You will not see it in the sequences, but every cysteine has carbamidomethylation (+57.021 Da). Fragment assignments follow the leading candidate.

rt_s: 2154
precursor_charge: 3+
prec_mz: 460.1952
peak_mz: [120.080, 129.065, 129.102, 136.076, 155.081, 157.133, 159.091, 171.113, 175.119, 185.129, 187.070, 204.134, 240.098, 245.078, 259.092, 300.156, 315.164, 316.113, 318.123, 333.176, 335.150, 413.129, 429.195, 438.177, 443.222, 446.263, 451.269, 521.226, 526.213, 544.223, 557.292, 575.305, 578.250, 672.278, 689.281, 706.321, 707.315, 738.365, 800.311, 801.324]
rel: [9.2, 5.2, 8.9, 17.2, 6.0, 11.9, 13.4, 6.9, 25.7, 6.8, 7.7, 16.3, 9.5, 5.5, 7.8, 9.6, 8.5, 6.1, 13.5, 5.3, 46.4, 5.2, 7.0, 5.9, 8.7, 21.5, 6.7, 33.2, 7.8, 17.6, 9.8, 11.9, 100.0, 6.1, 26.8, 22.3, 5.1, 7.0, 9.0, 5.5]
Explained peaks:
mz,ion
175.119,y1 +R
335.150,y2 +C
521.226,y3 +W
578.250,y4 +G
171.113,b2 +LG
300.156,b3 +E
429.195,b4 +E
544.223,b5 +D
801.324,b7 +EQ
318.123,y2-NH3
689.281,y5-NH3
526.213,b5-H2O
187.070,GE internal
245.078,ED internal
259.092,EE internal
316.113,GEE internal
159.091,Imm-W
Proposed peptides:
* LGEEDEQGWCR	99%
PTMs: only the fixed ones | Chemical formula: C56H83N17O22S | Precursor error: +1.3 ppm | Share of listed intensity explained: 60% | Cleavages seen: 8 of 10 | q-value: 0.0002 | Species: Rattus norvegicus | Precursor neutral mass: 1377.564 Da | Stretches of unproven order: L1-G2, E6-Q7

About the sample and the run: The biological material was derived from Rattus norvegicus. Cleavage enzyme: trypsin. Measured on Orbitrap Exploris 480 (HCD).